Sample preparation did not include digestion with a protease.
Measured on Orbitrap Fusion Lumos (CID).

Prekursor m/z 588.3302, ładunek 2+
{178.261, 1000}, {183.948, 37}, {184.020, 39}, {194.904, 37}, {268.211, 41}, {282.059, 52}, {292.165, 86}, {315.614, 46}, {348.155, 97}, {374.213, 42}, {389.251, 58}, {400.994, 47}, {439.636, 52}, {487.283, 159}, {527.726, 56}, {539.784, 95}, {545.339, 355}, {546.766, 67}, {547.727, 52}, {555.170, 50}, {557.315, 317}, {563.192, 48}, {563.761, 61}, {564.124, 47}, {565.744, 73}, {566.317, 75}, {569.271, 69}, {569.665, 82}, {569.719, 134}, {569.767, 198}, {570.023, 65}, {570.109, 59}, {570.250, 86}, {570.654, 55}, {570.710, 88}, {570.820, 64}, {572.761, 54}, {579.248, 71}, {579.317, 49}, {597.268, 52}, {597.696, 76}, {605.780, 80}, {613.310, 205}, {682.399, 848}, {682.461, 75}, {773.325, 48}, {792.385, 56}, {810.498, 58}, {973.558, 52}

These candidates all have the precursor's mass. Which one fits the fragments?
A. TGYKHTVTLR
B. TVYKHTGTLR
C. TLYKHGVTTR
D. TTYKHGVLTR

Candidate D.

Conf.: 99%
Fragment matches:
682.40,y6
545.34,y5
613.31,b5-18
487.28,y8^2
348.16,b3-18
389.25,y3
810.50,y7
973.56,y8